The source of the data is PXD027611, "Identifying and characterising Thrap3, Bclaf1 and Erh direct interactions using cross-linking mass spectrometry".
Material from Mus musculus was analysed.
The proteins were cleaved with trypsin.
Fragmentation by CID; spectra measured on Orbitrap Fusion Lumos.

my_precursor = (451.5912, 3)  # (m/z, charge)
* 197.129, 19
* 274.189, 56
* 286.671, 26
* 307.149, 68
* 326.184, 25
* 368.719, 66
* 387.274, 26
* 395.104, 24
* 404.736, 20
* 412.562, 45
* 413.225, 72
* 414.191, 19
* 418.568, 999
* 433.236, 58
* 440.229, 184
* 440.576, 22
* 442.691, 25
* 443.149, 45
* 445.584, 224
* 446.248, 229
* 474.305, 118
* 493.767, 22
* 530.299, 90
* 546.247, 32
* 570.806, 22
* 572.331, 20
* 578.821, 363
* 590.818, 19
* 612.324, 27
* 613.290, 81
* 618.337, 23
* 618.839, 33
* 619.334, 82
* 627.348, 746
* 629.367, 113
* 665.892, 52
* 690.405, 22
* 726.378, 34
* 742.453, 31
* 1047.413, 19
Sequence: VPGLYVIDSIVR with a sodium ion in place of a proton (+21.982 Da) (unlocalised) [0.90]
Observed mass: 1351.752 Da
Fragment annotation:
* 197.129, 19 (b2+)
* 274.189, 56 (y2+)
* 286.671, 26 (unassigned)
* 307.149, 68 (unassigned)
* 326.184, 25 (unassigned)
* 368.719, 66 (unassigned)
* 387.274, 26 (y3+)
* 395.104, 24 (unassigned)
* 404.736, 20 (unassigned)
* 412.562, 45 (unassigned)
* 413.225, 72 (unassigned)
* 414.191, 19 (unassigned)
* 418.568, 999 (y11+++)
* 433.236, 58 (unassigned)
* 440.229, 184 (unassigned)
* 440.576, 22 (unassigned)
* 442.691, 25 (unassigned)
* 443.149, 45 (unassigned)
* 445.584, 224 (prec-H2O+++)
* 446.248, 229 (unassigned)
* 474.305, 118 (y4+)
* 493.767, 22 (y8++)
* 530.299, 90 (b5+)
* 546.247, 32 (unassigned)
* 570.806, 22 (unassigned)
* 572.331, 20 (unassigned)
* 578.821, 363 (y10++)
* 590.818, 19 (unassigned)
* 612.324, 27 (unassigned)
* 613.290, 81 (unassigned)
* 618.337, 23 (y11-H2O++)
* 618.839, 33 (y11-NH3++)
* 619.334, 82 (unassigned)
* 627.348, 746 (y11++)
* 629.367, 113 (b6+)
* 665.892, 52 (unassigned)
* 690.405, 22 (unassigned)
* 726.378, 34 (unassigned)
* 742.453, 31 (b7+)
* 1047.413, 19 (unassigned)